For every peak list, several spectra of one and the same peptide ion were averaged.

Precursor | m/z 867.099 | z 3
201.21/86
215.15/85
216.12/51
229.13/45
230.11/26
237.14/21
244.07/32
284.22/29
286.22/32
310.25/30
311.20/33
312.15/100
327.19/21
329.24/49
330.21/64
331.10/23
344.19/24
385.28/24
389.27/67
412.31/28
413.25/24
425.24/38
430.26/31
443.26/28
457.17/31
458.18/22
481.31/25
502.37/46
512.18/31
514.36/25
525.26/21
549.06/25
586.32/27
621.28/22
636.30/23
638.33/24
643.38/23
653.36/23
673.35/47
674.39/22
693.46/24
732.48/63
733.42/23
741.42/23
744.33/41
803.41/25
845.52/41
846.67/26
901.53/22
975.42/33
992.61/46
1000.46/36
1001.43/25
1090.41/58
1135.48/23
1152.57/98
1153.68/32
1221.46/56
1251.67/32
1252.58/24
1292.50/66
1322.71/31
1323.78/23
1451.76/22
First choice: TINTLNDTGSMEAVC[Carbamidomethyl]FLTEL[Label:13C(6)]HVK
Assignment confidence: 99%
Mods: carbamidomethylation on C15 and a heavy SILAC label on L20
Elemental formula: C105[13C]6H181N29O38S2
Calculated monoisotopic mass: 2598.2765 Da
Matched intensity: 39%
Bond coverage: 11 of 22
From protein: Cytosol aminopeptidase (pepA, P68767)
Organism: Escherichia coli
Residues the ladder does not order: T1-I2, L5-M11, T18-E19, L20-K23
Assignments:
502.37  y4
732.48  y6
845.52  y7
992.61  y8
1152.57  y9
1251.67  y10
1322.71  y11
1451.76  y12
215.15  b2
329.24  b3
430.26  b4
311.20  b3-H2O
312.15  b3-NH3
412.31  b4-H2O
525.26  b5-H2O
1000.46  b10-NH3
733.42  y6 13C
846.67  y7 13C
1001.43  b10-NH3 13C
1153.68  y9 13C
1252.58  y10 13C
1323.78  y11 13C

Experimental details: The sample analysed here came from Escherichia coli. Fragmentation was carried out by HCD. MS2 resolution: low (0.5 m/z tolerance).